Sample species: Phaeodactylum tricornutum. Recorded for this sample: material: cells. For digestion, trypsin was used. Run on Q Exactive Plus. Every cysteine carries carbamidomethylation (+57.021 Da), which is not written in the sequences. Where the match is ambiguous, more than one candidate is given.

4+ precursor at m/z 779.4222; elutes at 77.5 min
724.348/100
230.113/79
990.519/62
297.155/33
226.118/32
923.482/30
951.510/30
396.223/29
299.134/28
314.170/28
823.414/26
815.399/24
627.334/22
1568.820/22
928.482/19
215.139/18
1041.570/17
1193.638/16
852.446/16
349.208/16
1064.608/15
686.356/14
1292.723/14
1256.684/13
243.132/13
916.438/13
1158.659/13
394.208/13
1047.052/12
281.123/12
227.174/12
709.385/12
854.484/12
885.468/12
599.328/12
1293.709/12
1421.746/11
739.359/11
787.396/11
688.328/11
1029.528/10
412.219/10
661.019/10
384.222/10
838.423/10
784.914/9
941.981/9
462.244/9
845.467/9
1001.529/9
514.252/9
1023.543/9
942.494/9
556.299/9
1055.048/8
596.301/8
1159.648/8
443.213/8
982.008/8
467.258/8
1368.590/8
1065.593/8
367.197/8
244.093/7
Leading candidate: AIEIEAPQAVLPNSIFEVEIKVPYDTTK
Confidence: very high, 99%
Modified residues: none
Precursor mass error: +1.9 ppm
Intensity explained: 60%
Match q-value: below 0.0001
Species: Phaeodactylum tricornutum
Assignments:
724.348 y6+
990.519 y17++
297.155 int(APQ)
226.118 int(PQ)
923.482 b9+
951.510 y8+
396.223 int(PQAV)
299.134 int(PNS)
314.170 b3+
823.414 y7+
627.334 b6+
1568.820 y13+
215.139 int(IE-CO)
1193.638 y10+
852.446 b8+
349.208 y3+
1064.608 y9+
1292.723 y11+
243.132 int(IE)
1047.052 y18++
281.123 int(PNS-H2O)
1421.746 y12+
688.328 int(PNSIFE)
412.219 y7++
784.914 y13++
941.981 y16++
556.299 b5+
443.213 int(EIEA)
982.008 y17-NH3++
467.258 y8-H2O++